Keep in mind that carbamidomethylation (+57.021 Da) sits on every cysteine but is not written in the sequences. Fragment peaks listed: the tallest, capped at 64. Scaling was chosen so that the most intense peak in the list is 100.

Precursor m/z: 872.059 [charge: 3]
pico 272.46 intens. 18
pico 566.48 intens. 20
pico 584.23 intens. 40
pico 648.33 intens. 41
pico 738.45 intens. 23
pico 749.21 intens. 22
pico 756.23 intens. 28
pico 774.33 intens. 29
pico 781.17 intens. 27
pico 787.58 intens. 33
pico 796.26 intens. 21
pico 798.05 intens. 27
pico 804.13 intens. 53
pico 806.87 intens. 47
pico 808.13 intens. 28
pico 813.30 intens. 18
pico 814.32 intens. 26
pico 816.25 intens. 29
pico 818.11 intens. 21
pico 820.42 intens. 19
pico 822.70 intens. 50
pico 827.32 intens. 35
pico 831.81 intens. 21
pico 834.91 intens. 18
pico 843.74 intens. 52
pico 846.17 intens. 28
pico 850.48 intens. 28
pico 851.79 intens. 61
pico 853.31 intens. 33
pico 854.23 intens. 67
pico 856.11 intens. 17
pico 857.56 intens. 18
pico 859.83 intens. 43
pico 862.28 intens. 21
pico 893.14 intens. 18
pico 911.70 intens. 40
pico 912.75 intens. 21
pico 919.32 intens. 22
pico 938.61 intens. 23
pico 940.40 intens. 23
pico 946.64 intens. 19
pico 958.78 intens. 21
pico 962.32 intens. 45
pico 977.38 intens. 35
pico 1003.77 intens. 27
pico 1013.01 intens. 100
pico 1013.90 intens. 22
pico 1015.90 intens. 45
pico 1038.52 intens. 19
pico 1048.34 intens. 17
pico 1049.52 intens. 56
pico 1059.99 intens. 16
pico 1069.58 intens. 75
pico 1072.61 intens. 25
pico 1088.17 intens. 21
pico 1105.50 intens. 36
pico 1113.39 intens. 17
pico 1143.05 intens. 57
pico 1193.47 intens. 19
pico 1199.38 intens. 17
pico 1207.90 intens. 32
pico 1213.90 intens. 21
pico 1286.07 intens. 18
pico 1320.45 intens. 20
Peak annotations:
* 584.23 = y6
* 977.38 = y9
* 911.70 = y16++
* 962.32 = y17++
* 1013.01 = y18++
* 1069.58 = y19++
* 1143.05 = y20++
* 1207.90 = y21++
* 1199.38 = b10
* 893.14 = b15++
* 958.78 = b16++
* 1015.90 = b17++
* 813.30 = y8-NH3
* 774.33 = b7-H2O
Assignment: LSEFLTTSCCTHLSFMDPGPEGK
Confidence: very high
Other candidates: none in contention
Molecular formula: C112H172N28O38S3; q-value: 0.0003; Neutral mass: 2613.155 Da; Residues whose order the peaks leave open: L1-S2, S8-C10, T11-S14, P18-K23

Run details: The proteins were cleaved with trypsin. Which fragmentation method? CID. Low-resolution MS/MS; allow 0.5 m/z on fragment masses.